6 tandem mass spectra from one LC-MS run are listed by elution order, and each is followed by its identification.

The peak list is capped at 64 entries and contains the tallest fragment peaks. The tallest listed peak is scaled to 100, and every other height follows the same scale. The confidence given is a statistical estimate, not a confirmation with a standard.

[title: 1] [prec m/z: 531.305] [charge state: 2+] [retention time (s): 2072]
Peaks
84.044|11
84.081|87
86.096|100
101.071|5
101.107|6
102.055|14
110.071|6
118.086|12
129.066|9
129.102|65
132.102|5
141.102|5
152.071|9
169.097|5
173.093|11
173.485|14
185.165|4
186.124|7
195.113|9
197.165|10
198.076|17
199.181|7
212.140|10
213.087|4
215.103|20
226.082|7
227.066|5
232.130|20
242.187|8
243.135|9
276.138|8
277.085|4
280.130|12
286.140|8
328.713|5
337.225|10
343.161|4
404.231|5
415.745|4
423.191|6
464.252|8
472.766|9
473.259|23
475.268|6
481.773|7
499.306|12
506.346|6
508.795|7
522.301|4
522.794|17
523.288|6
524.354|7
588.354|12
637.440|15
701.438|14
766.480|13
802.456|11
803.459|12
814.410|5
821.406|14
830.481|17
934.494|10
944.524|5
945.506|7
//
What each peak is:
y1: 118.086
y2: 232.130
b2: 276.138
b3: 404.231
b4: 475.268
b5: 588.354
b6: 701.438
b7: 830.481
b7++: 415.745
b8: 944.524
b8++: 472.766
y2-NH3: 215.103
y3-H2O: 343.161
b2-CH4SO: 212.140
b5-CH4SO: 524.354
b6-CH4SO: 637.440
b7-CH4SO: 766.480
b8-NH3++: 464.252
a1: 101.107
prec-CH4SO++: 499.306
prec-H2O++: 522.301
prec-NH3++: 522.794
imm(E-H2O): 84.044
imm(K-NH3): 84.081
imm(L/I): 86.096
imm(E): 102.055
Call: KM[Oxidation]KALIENV
P(correct): 0.99

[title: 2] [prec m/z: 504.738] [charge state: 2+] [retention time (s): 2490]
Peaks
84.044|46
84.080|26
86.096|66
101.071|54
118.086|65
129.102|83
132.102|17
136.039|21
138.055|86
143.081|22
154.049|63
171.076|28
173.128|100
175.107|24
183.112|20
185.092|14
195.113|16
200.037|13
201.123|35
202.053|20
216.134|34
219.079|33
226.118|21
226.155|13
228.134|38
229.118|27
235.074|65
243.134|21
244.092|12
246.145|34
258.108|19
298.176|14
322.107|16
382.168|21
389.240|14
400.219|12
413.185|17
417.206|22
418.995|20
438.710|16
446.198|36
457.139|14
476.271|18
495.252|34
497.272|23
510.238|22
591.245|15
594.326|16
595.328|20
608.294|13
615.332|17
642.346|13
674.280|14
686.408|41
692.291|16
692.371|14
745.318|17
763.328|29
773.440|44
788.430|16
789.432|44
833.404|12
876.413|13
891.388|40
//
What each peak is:
y1: 118.086
y2: 246.145
b2: 201.123
b5: 591.245
b6: 692.291
b7: 763.328
b8: 891.388
y2-H2O: 228.134
y2-NH3: 229.118
y4-H2O: 400.219
b2-H2O: 183.112
b6-H2O: 674.280
b7-H2O: 745.318
a2: 173.128
imm(Q-NH3): 84.044
imm(L/I): 86.096
imm(Q): 101.071
Call: SIQDM[Oxidation]TAQV
P(correct): 0.99
Another precursor seems to contribute: AM[Oxidation]PPPPPQGV (2+, m/z 503.76): y2 175.107, b2 219.079, b4 413.185, y5 497.272, b5 510.238, y6 594.326, y8 788.430

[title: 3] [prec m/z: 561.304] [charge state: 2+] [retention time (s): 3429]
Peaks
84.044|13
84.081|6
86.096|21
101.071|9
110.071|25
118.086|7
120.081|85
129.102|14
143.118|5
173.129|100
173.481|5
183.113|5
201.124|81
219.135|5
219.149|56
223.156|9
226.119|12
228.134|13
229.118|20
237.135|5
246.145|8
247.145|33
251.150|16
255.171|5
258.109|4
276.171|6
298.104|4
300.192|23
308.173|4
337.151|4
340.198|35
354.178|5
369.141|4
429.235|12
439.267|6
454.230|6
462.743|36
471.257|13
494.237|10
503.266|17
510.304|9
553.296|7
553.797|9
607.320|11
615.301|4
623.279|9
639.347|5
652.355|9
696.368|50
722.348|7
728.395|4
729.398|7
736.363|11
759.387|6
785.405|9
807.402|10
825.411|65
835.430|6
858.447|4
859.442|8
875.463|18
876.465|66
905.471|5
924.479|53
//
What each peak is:
y1: 118.086
y2: 246.145
y4: 471.257
y6: 728.395
y7: 875.463
b2: 247.145
b7: 876.465
y2-H2O: 228.134
y2-NH3: 229.118
y4-NH3: 454.230
b7-H2O: 858.447
b7-NH3: 859.442
a2: 219.149
int PQQ: 354.178
imm(E-H2O): 84.044
imm(K-NH3): 84.081
imm(Q): 101.071
imm(F): 120.081
Call: FVFKEPQQV
P(correct): 0.99

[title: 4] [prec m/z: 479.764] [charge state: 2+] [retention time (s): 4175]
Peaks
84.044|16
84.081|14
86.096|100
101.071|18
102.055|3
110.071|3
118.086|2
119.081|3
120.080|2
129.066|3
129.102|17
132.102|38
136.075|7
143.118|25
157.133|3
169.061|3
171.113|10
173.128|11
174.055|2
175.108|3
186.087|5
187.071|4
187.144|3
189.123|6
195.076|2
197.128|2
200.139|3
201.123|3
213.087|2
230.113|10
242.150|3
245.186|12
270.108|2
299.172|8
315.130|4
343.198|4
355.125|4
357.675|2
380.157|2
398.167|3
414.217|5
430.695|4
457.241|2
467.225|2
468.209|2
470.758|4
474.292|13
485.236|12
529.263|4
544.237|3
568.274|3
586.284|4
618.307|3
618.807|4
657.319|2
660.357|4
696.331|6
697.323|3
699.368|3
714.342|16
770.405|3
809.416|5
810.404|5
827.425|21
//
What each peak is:
y1: 132.102
y2: 245.186
y4: 474.292
y6: 660.357
b2: 171.113
b3: 299.172
b5: 485.236
b6: 586.284
b7: 714.342
b8: 827.425
y7-H2O: 770.405
b5-H2O: 467.225
b5-NH3: 468.209
b6-H2O: 568.274
b7-H2O: 696.331
b8-H2O: 809.416
b8-NH3: 810.404
a2: 143.118
a5: 457.241
prec-H2O++: 470.758
int GE-H2O: 169.061
int QG: 186.087
int GE: 187.071
int TQ: 230.113
int LQ: 242.150
int QGE: 315.130
int TQL: 343.198
imm(E-H2O): 84.044
imm(L/I): 86.096
imm(Q): 101.071
imm(E): 102.055
Call: GLQGETQLL
P(correct): 0.99

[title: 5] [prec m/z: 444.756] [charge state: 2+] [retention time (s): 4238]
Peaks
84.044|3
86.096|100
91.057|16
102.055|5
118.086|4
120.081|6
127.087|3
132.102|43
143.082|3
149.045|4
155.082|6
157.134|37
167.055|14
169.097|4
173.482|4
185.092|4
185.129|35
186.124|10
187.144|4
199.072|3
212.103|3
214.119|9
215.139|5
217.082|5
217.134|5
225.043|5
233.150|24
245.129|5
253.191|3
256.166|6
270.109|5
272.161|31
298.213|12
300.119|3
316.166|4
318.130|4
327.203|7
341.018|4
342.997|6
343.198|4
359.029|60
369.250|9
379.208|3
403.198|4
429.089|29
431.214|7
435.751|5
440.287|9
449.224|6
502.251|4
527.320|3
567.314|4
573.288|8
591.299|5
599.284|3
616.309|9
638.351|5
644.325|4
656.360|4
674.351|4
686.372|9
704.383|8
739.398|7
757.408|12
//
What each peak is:
y1: 132.102
y2: 233.150
y4: 449.224
y6: 591.299
y7: 704.383
b2: 185.129
b3: 298.213
b4: 369.250
b5: 440.287
b6: 527.320
b7: 656.360
b8: 757.408
y2-H2O: 215.139
y4-H2O: 431.214
y5-H2O: 502.251
y6-H2O: 573.288
y7-H2O: 686.372
b7-H2O: 638.351
b8-H2O: 739.398
a2: 157.134
prec-H2O++: 435.751
int AA: 143.082
int SE-H2O: 199.072
int SE: 217.082
int IAA: 256.166
int SET-H2O: 300.119
int SET: 318.130
int IAAS: 343.198
imm(E-H2O): 84.044
imm(L/I): 86.096
imm(E): 102.055
Call: ALIAASETL
P(correct): 0.99

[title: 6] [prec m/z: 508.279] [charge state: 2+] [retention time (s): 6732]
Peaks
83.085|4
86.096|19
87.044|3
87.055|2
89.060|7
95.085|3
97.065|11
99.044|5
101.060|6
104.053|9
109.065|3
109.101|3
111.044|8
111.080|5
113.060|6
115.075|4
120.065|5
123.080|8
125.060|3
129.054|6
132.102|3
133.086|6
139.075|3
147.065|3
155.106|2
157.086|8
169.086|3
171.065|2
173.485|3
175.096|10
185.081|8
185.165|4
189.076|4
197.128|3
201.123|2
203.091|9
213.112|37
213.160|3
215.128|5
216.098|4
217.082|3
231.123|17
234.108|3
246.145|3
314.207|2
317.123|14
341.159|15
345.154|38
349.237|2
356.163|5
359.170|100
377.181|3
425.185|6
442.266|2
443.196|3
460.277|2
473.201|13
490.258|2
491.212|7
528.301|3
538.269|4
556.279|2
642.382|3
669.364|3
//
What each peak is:
y1: 120.065
y2: 234.108
y4: 460.277
b3: 356.163
b4: 443.196
b5: 556.279
b6: 669.364
y2-H2O: 216.098
y2-NH3: 217.082
y4-H2O: 442.266
y6-H2O: 642.382
b4-H2O: 425.185
b5-H2O: 538.269
a2: 197.128
imm(L/I): 86.096
imm(N): 87.055
imm(M): 104.053
Call: [Gln->pyro-Glu]-QLMSLIINT
P(correct): 0.99

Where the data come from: The sample is from Homo sapiens. The study characterises the HLA class I immunopeptidome of an Ewing sarcoma cell line expressing HLA-A*02:01 to find presented epitopes of the tumour-associated antigen LOXHD1. Cells were analysed before and after interferon gamma exposure, and the eluted peptides were fractionated into pools before LC-MS. Enzyme field: none; sample not digested. The peptide ions were fragmented by HCD; the mass spectrometer was Orbitrap Fusion.